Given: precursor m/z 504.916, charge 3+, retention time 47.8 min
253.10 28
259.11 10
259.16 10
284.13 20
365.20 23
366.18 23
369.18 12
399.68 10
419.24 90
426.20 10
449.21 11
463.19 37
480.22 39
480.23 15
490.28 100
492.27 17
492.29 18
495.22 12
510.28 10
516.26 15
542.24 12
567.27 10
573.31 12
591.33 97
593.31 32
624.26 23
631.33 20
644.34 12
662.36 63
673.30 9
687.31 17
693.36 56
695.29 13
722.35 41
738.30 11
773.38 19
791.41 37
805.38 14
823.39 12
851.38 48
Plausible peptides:
  NLHDLEEATAMIR | 0.99
Mods: none; Molecular formula: C63H105N19O22S; Backbone bonds with an ion: 8 of 12; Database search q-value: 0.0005; Stretches of unproven order: N1-H3, M11-R13
Peak assignments: 365.20 [b3], 419.24 [y3], 426.20 [b7^2], 463.19 [b4-NH3], 480.22 [b4], 490.28 [y4], 495.22 [HDLE internal], 573.31 [y5-H2O], 591.33 [y5], 593.31 [b5], 644.34 [y6-H2O], 662.36 [y6], 722.35 [b6], 773.38 [y7-H2O], 791.41 [y7], 823.39 [a7], 851.38 [b7]

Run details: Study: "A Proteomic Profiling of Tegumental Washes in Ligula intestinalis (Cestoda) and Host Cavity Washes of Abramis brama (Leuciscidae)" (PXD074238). Sample conditions: extract: PBS wash with protease inhibitors. Proteolysis was carried out with trypsin. The instrument in this experiment was timsTOF Pro.